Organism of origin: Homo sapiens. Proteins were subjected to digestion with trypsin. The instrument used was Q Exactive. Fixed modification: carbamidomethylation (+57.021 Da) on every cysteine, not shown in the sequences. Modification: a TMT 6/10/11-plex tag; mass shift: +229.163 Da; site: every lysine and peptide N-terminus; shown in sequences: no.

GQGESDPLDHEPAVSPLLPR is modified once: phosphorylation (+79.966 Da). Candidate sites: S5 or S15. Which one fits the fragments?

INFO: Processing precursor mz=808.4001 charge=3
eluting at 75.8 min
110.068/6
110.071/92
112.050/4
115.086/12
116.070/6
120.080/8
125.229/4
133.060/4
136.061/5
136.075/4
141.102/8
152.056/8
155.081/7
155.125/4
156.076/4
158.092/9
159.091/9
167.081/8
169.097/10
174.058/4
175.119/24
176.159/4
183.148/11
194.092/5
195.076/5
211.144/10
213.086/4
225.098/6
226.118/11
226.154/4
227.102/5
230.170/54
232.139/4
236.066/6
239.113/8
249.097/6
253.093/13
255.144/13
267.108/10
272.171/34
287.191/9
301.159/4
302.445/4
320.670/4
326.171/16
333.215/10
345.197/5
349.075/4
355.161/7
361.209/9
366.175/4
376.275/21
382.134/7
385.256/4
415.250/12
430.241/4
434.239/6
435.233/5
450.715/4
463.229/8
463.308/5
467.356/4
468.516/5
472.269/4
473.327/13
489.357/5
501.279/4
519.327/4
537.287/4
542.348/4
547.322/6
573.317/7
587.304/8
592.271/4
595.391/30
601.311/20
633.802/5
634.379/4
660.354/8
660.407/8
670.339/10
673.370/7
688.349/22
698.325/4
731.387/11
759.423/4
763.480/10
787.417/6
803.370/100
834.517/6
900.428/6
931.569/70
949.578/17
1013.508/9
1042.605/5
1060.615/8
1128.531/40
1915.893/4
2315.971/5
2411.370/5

Modification site S15, peptide GQGESDPLDHEPAVS(+79.97)PLLPR. ion(s): b(5) at 688.349, b(6) at 803.370 and b(9) at 1128.531 | fits: S15 | does not fit: S5.

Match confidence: 99%
Annotated peaks: 110.071 imm(H) | 141.102 PA-CO internal | 158.092 y(1)-NH3 | 169.097 PA internal | 175.119 y(1) | 183.148 PL-CO internal | 211.144 PL internal | 213.086 DP internal | 225.098 DH-CO internal | 227.102 EP internal | 230.170 whole tag | 239.113 HE-CO internal | 249.097 HE-H2O internal | 253.093 DH internal | 255.144 y(2)-NH3 | 267.108 HE internal | 272.171 y(2) | 287.191 b(1) | 326.171 DPL internal | 366.175 LDH internal | 382.134 DHE internal | 385.256 y(3) | 415.250 b(2) | 463.229 PLDH internal | 472.269 b(3) | 573.317 a(4) | 592.271 PLDHE internal | 595.391 y(5) | 601.311 b(4) | 660.354 a(5) | 670.339 b(5)-H2O | 688.349 b(5) | 763.480 y(7)-H3PO4 | 803.370 b(6) | 834.517 y(8)-H3PO4 | 900.428 b(7) | 931.569 y(9)-H3PO4 | 1013.508 b(8) | 1060.615 y(10)-H3PO4 | 1128.531 b(9)